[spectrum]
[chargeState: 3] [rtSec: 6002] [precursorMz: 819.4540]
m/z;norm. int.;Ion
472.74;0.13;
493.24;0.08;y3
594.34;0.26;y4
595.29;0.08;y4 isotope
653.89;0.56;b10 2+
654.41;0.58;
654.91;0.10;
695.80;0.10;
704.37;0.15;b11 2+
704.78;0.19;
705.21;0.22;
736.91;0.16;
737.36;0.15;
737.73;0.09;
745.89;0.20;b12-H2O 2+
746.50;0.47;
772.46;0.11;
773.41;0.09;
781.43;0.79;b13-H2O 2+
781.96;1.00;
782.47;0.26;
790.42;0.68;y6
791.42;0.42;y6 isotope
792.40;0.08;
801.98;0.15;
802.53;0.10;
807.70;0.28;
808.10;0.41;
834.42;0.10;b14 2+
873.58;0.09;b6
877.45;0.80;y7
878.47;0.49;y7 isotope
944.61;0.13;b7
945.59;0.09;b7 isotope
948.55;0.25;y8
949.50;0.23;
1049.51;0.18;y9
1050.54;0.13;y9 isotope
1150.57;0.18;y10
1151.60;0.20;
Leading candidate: (tmtpro)-IALASLATNFTTASPVTW(kyn)QR - 40%
Measured neutral mass: 2455.340 Da

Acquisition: The sample derives from Streptomyces formicae. Sample details: material: whole-cell biomass; medium: SFM agar; time: 5 days growth. The peptides come from proteins digested with trypsin. Fragmentation: CID; instrument: Orbitrap Eclipse. Expect fragment mass errors of up to 0.5 m/z.